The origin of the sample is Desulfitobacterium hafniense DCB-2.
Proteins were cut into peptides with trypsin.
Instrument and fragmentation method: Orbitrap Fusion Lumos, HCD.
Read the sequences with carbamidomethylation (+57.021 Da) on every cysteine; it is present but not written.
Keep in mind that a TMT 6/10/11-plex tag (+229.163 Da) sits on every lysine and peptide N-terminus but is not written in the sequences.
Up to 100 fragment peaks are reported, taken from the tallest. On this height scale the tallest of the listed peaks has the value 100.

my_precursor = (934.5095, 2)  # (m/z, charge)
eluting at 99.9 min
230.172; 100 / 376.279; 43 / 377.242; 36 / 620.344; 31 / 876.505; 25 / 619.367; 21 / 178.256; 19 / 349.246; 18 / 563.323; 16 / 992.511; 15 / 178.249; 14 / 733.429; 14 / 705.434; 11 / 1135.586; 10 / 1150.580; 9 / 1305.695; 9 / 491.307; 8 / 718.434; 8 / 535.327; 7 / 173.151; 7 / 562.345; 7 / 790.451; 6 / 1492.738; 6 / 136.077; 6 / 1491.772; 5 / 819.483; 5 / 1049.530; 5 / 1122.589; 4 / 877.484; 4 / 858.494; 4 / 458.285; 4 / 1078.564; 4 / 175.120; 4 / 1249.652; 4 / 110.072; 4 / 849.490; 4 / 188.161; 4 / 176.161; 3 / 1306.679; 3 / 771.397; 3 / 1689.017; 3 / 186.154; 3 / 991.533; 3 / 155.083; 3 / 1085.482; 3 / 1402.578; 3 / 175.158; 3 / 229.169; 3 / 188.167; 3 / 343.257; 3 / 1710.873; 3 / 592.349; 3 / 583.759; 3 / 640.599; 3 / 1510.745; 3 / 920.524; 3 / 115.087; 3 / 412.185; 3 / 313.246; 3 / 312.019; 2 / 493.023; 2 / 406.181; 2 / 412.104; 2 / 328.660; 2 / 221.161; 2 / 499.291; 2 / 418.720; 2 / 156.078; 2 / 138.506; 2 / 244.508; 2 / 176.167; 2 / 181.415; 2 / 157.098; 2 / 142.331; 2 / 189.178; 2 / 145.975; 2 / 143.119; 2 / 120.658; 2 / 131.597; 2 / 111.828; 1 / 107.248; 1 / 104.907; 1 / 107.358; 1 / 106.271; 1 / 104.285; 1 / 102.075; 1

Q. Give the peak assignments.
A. internal VG at 157.10, cleaved tag at 230.17, a1 at 349.25, y1 at 376.28, b1 at 377.24, y2 at 491.31, a2 at 535.33, y3 at 562.35, b2 at 563.32, a3 at 592.35, y4 at 619.37, b3 at 620.34, a4 at 705.43, y5 at 718.43, b4 at 733.43, b5 at 790.45, y6 at 819.48, a6 at 849.49, y7-H2O at 858.49, y7 at 876.51, b6 at 877.48, y8 at 991.53, b7 at 992.51, b8 at 1049.53, y9 at 1078.56, a9 at 1122.59, y10 at 1135.59, b9 at 1150.58, b10 at 1249.65, y12 at 1305.70, b11 at 1306.68, y13 at 1491.77, b13 at 1492.74

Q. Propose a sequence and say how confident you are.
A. FWGLGSDGTVGAN[Deamidated]K, 0.99